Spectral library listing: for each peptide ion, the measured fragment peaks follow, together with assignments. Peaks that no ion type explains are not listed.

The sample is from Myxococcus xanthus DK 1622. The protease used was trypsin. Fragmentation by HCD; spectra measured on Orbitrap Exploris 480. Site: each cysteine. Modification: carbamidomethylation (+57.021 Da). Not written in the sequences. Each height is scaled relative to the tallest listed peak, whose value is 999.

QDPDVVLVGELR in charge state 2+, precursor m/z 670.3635
288.204[242] y2
439.145[252] b4-17
474.269[436] y4
538.217[252] b5-17
548.825[213] y10^2
573.338[367] y5
637.286[153] b6-17
661.361[607] prec-18^2
686.420[779] y6
785.490[771] y7
884.550[224] y8
999.582[144] y9
1096.639[999] y10
How sure: 0.99

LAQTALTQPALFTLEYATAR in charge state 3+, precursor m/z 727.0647
268.167[91] internal TAL-18
282.181[127] internal PAL
286.177[116] internal TAL
313.189[147] b3
347.203[173] y3
396.224[90] b4-18
414.234[177] b4
418.241[294] y4
429.249[68] internal PALF
467.264[93] b5-18
485.271[268] b5
580.342[62] b6-18
581.304[681] y5
598.358[170] b6
667.856[143] y12-18^2
676.867[148] y12^2
681.392[88] b7-18
692.333[85] y6-18
699.401[93] b7
710.347[999] y6
731.886[91] y13-18^2
805.411[70] y7-18
809.450[292] b8-18
823.431[619] y7
827.464[403] b8
924.479[891] y8
995.554[189] b10
1053.537[117] y9-18
1071.545[899] y9
1108.643[129] b11
1166.619[80] y10-18
1184.629[431] y10
1255.655[73] y11
1334.708[96] y12-18
1352.720[386] y12
How sure: 0.99

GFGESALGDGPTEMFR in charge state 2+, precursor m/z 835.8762
262.119[122] b3
274.103[61] internal GES
322.187[60] y2
363.167[72] a4
391.161[78] b4
453.235[91] y3
531.212[72] b6-18
549.229[87] b6
644.309[126] b7-18
780.374[119] y6
826.886[97] prec-18^2
952.421[186] y8
1009.442[999] y9
1122.525[475] y10
1193.567[211] y11
1280.597[295] y12
1466.669[60] y14
How sure: 0.99

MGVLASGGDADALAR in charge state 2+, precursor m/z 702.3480
260.143[79] a3
270.181[85] internal GVL
272.161[14] internal LAS
284.198[12] internal VLA
288.138[599] b3
341.219[89] internal GVLA
359.238[17] y3
401.225[74] b4
430.277[131] y4
444.264[87] a5
457.719[12] y10-18^2
466.725[25] y10^2
472.258[54] b5
493.234[18] y11-18^2
502.240[14] y11^2
541.279[32] b6-18
545.304[35] y5
549.779[45] y12-18^2
558.787[31] y12^2
616.341[126] y6
627.819[10] y14-18^2
693.345[41] prec-18^2
731.369[42] y7
788.389[157] y8
845.411[467] y9
914.431[38] y10-18
932.443[999] y10
985.468[56] y11-18
1003.480[826] y11
1098.550[20] y12-18
1116.564[294] y12
How sure: 0.99